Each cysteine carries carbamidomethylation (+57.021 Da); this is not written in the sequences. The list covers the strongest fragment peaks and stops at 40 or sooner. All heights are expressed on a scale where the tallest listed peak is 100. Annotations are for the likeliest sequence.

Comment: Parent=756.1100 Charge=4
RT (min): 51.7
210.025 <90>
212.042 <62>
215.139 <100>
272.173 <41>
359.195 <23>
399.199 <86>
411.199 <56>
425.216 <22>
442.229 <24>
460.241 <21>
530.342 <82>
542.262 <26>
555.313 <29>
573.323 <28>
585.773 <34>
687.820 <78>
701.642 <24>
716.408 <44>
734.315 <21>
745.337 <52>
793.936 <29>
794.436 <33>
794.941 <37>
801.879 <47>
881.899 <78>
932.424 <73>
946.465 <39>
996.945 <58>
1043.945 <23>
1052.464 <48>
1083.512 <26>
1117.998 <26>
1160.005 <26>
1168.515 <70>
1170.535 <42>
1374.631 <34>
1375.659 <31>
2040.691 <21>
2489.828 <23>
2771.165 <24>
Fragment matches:
y4+	530.342
y6+ +AD	716.408
y8+ +DD	946.465
y9+ +H	1083.512
y9++	542.262
y10+ +S	1170.535
y10++	585.773
y12+ +GF	1374.631
y12++	687.820
y13++ +D	745.337
y14++ +L	801.879
y15++ +C	881.899
y16++ +T	932.424
y17++ +E	996.945
y19++ +NQ	1117.998
y20++ +T	1168.515
b2+ +TL	215.139
b6+	573.323
y18-NH3++	1052.464
y20-NH3++	1160.005
b6-H2O+	555.313
internal ISSA	359.195
Best match: TLISSAITNQETCLDGFSHDDADKQVR, 0.99
Modifications: only the fixed ones
Calculated mass: 3020.4145 Da
Backbone bonds with an ion: 15 of 26
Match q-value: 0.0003

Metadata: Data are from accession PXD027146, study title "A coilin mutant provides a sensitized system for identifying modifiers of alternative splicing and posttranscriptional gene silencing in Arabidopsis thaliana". Species sampled: Arabidopsis thaliana. The sample: strain: Col-0; material: seedlings; time: 2 weeks old. Proteolytic enzyme: trypsin. The measurements used Q Exactive as the mass spectrometer and HCD for fragmentation.